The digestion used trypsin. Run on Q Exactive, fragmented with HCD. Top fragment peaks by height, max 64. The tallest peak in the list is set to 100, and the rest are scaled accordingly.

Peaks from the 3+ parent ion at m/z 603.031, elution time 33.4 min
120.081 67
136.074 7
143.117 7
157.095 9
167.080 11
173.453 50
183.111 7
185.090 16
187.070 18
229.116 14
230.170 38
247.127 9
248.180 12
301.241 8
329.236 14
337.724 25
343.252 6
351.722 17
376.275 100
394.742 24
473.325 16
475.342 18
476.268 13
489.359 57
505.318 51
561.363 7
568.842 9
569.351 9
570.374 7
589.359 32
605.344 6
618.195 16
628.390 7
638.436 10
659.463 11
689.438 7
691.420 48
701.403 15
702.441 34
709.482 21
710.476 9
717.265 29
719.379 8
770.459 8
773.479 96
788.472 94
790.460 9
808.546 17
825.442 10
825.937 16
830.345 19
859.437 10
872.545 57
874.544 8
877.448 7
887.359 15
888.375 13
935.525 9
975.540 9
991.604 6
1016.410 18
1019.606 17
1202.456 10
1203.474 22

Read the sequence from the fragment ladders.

The precursor m/z of 603.031 at charge 3+ translates to a neutral mass of 1806.071 Da.

Series: y; read from: C-terminus; start: water plus a proton (19.018):
y1 376.275: +357.257 = K(+229.16)
y2 505.318: +129.043 = E
y4 691.420: +186.102 = a gap that could be S + V
y5 788.472: +97.052 = P
y6 935.525: +147.053 = F
Spacing between the final y ion and MH+: 871.55 = a gap of unknown composition

We read the b series from the N-terminus, starting from a proton (1.007):
b1 329.236: +328.229 = V with the terminal +229.16
b2 476.268: +147.032 = M(+15.99)
b3 589.359: +113.091 = L/I
b4 702.441: +113.082 = L/I
b5 773.479: +71.038 = A
b6 872.545: +99.066 = V
b7 1019.606: +147.061 = F

Putting the steps together: (+229.16)-VM(+15.99)LLAVFP[186.102]EK(+229.16). This is not a full sequence. Any L could be I.

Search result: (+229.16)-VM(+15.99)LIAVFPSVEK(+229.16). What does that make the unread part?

186.102 Da is SV, whose residues add up to 186.100.
The peptide's calculated mass is 1806.073 Da.

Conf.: 0.99
Annotation: 376.275 is y1, 505.318 is y2, 691.420 is y4, 788.472 is y5, 394.742 is y5++, 935.525 is y6, 329.236 is b1, 476.268 is b2, 589.359 is b3, 702.441 is b4, 773.479 is b5, 872.545 is b6, 1019.606 is b7, 770.459 is y5-H2O, 709.482 is b5-CH4SO, 808.546 is b6-CH4SO, 301.241 is a1, 561.363 is a3, 157.095 is int. PS-CO, 167.080 is int. PS-H2O, 185.090 is int. PS, 229.116 is int. VE, 120.081 is immonium F, 230.170 is intact tag